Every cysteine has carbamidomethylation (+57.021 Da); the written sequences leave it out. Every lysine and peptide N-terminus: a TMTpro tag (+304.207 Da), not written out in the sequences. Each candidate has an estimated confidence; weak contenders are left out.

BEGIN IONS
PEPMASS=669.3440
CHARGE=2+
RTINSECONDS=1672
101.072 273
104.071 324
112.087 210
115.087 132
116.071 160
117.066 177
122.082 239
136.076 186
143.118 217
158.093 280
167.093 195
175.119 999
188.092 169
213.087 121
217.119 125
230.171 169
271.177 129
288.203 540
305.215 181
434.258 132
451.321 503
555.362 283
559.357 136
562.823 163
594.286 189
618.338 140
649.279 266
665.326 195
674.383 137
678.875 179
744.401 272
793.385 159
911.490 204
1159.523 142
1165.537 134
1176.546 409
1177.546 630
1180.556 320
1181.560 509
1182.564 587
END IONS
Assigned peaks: y1 175.119, y2 288.203, y6 744.401, b2 594.286, b3 665.326, b4 793.385, y1-NH3 158.093, y2-NH3 271.177, Q immonium 101.072, R-NH3 immonium 112.087, intact tag 305.215
Leading candidate: CEAQQELR 99%
Molecular formula: C48[13C]7H93N15[15N]2O19S
Theoretical neutral mass: 1336.6730 Da
Matched intensity: 33%
Bonds covered: 5 of 7
Observed mass: 1336.673 Da
Order taken from the database: C1-E2, Q5-E6

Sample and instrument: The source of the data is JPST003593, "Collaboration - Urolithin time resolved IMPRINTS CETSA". Sample species: Homo sapiens. Experimental condition: strain: HEK293; material: cells; fraction: 18. Digestion enzyme: trypsin. The fragmentation method was HCD, and the measurements were made on Q Exactive.